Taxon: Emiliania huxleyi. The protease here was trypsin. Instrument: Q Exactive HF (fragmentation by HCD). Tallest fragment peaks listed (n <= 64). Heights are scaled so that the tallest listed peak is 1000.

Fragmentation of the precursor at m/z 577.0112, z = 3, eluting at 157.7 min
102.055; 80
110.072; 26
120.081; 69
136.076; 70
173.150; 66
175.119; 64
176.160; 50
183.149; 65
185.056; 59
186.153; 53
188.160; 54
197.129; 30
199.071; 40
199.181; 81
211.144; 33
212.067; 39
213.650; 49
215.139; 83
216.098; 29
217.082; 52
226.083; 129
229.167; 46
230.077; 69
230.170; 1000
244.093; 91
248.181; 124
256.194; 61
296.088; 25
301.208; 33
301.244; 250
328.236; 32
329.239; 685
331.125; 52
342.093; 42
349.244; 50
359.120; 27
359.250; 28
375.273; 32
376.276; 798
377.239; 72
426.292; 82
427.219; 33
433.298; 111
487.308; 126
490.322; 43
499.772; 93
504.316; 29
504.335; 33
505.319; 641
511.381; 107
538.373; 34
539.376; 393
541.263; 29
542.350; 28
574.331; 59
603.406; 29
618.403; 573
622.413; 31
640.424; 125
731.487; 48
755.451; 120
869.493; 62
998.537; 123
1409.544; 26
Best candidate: [TMT6plex]-VPITDNEIIEK[TMT6plex], 0.99
PTMs: a TMT 6/10/11-plex tag on the N-terminus and a TMT 6/10/11-plex tag on K11 | Calculated monoisotopic mass: 1728.0075 Da | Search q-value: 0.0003 | Protein: 60S ribosomal protein L7 (EMIHUDRAFT_433254, R1BP93) | Taxon: Emiliania huxleyi | Residues the ladder does not order: none
Assignments:
102.055; 80 (imm. E)
110.072; 26 (unknown)
120.081; 69 (unknown)
136.076; 70 (unknown)
173.150; 66 (unknown)
175.119; 64 (unknown)
176.160; 50 (unknown)
183.149; 65 (int(PI-CO))
185.056; 59 (unknown)
186.153; 53 (unknown)
188.160; 54 (unknown)
197.129; 30 (int(IT-H2O))
199.071; 40 (int(TD-H2O))
199.181; 81 (unknown)
211.144; 33 (int(PI))
212.067; 39 (unknown)
213.650; 49 (unknown)
215.139; 83 (int(IT))
216.098; 29 (int(NE-CO))
217.082; 52 (int(TD))
226.083; 129 (int(NE-H2O))
229.167; 46 (unknown)
230.077; 69 (int(DN))
230.170; 1000 (tag ion)
244.093; 91 (int(NE))
248.181; 124 (unknown)
256.194; 61 (unknown)
296.088; 25 (unknown)
301.208; 33 (unknown)
301.244; 250 (a1+)
328.236; 32 (unknown)
329.239; 685 (b1+)
331.125; 52 (int(TDN))
342.093; 42 (unknown)
349.244; 50 (unknown)
359.120; 27 (int(DNE))
359.250; 28 (y1-NH3+)
375.273; 32 (unknown)
376.276; 798 (y1+)
377.239; 72 (unknown)
426.292; 82 (b2+)
427.219; 33 (int(PITD))
433.298; 111 (unknown)
487.308; 126 (y2-H2O+)
490.322; 43 (unknown)
499.772; 93 (unknown)
504.316; 29 (unknown)
504.335; 33 (unknown)
505.319; 641 (y2+)
511.381; 107 (a3+)
538.373; 34 (unknown)
539.376; 393 (b3+)
541.263; 29 (int(PITDN))
542.350; 28 (unknown)
574.331; 59 (unknown)
603.406; 29 (unknown)
618.403; 573 (y3+)
622.413; 31 (b4-H2O+)
640.424; 125 (b4+)
731.487; 48 (y4+)
755.451; 120 (b5+)
869.493; 62 (b6+)
998.537; 123 (b7+)
1409.544; 26 (unknown)